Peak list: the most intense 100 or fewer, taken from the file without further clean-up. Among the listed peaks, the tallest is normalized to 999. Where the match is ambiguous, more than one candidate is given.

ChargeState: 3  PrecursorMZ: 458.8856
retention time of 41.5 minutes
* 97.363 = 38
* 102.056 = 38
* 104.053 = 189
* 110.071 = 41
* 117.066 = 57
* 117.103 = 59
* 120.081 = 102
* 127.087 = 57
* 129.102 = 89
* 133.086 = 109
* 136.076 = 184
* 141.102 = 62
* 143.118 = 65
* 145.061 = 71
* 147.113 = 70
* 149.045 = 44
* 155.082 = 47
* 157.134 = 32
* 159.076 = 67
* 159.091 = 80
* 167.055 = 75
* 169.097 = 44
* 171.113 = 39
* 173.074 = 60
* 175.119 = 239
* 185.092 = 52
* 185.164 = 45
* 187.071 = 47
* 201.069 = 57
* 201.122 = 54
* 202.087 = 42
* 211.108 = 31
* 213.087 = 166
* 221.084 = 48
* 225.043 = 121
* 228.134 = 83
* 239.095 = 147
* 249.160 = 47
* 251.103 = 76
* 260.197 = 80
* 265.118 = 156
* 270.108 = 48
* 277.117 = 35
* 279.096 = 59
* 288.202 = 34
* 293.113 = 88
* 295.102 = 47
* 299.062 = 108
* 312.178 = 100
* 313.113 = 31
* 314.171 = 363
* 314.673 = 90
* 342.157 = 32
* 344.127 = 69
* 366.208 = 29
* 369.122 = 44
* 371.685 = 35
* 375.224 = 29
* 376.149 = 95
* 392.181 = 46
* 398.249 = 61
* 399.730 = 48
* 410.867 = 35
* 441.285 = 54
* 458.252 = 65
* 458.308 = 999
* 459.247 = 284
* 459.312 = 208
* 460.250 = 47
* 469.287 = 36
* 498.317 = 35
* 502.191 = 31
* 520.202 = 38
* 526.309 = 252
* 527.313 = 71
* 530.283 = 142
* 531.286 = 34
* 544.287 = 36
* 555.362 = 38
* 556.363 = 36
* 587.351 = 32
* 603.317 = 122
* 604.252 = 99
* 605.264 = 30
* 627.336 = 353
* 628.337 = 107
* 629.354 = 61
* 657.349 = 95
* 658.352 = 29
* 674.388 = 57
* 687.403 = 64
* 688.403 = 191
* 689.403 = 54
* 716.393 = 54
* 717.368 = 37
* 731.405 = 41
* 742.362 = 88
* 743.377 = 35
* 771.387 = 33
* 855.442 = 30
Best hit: SGPDYIDPAFHR
P(correct): 0.99
Mods: none
Chemical formula: C62H87N17O19
Calculated mass: 1373.6364 Da
Intensity explained: 27%
Bonds covered: 7 of 11
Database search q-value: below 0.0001
Protein: Hydrogenobyrinate a,c-diamide synthase (cobB, A1B534)
Position in protein: 38-49
Taxon: Paracoccus denitrificans
Residues whose order the peaks leave open: S1-G2, P3-Y5, A9-F10
Marked peaks: 175.12 (y1), 312.18 (y2), 530.28 (y4), 627.34 (y5), 314.17 (y5^2), 742.36 (y6), 371.69 (y6^2), 855.44 (y7), 410.87 (y10^3), 145.06 (b2), 520.20 (b5), 502.19 (b5-H2O), 117.07 (a2), 270.11 (internal GPD), 376.15 (internal PDY), 392.18 (internal DYI), 110.07 (Imm-H), 120.08 (Imm-F), 136.08 (Imm-Y), 314.67 (y5^2+i), 531.29 (y4+i), 628.34 (y5+i)

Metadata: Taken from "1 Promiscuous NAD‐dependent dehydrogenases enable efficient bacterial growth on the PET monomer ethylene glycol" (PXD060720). The sample was obtained from Paracoccus denitrificans SD1. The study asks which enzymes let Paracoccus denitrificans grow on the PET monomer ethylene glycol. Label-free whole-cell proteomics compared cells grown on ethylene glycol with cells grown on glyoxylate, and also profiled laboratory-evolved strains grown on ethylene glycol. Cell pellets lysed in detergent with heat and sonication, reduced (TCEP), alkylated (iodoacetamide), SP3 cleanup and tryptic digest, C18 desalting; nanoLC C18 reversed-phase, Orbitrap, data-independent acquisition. The digesting enzyme was trypsin. How were the spectra acquired? On Orbitrap Exploris 480, using HCD.